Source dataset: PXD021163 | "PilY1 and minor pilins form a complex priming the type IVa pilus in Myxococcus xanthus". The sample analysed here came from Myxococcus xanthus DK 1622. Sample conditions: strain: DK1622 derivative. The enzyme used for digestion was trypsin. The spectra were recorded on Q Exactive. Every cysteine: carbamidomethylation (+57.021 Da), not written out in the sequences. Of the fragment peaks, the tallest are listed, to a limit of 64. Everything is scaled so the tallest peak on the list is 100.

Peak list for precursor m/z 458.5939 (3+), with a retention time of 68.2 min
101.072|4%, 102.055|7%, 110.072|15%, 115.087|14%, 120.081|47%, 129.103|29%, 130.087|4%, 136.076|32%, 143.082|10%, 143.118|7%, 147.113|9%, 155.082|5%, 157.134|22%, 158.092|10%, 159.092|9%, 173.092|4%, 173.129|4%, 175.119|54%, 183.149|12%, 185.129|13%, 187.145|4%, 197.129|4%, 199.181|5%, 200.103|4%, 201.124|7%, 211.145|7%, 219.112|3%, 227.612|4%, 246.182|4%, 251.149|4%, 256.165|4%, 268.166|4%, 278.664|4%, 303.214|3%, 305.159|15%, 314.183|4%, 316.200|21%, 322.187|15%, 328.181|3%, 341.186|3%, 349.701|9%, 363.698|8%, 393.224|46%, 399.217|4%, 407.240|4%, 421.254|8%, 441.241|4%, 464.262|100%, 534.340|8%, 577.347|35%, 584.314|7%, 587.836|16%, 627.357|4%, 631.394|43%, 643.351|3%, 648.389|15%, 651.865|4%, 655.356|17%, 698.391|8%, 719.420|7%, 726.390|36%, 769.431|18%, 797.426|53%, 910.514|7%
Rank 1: AQDRLAAALAAFR, 0.99
Modified residues: none
Elemental formula: C60H100N20O17
Error: +1.7 ppm
Matched intensity: 68%
From protein: Response regulator (MXAN_2671, Q1D8Y3)
Stretches of unproven order: D3-L5
What each peak is:
- imm Q, 101.072
- internal AA-CO, 115.087
- imm F, 120.081
- internal AA, 143.082
- internal LA-CO, 157.134
- y1-NH3, 158.092
- y1, 175.119
- internal LA, 185.129
- b2, 200.103
- internal AF, 219.112
- internal LAA, 256.165
- y2-NH3, 305.159
- y2, 322.187
- b6++, 328.181
- b7++, 363.698
- y3, 393.224
- b8++, 399.217
- y4, 464.262
- y5, 577.347
- b5, 584.314
- y11++, 587.836
- a6, 627.357
- y12-NH3++, 643.351
- y6, 648.389
- y12++, 651.865
- b6, 655.356
- a7, 698.391
- y7, 719.420
- b7, 726.390
- a8, 769.431
- b8, 797.426
- b9, 910.514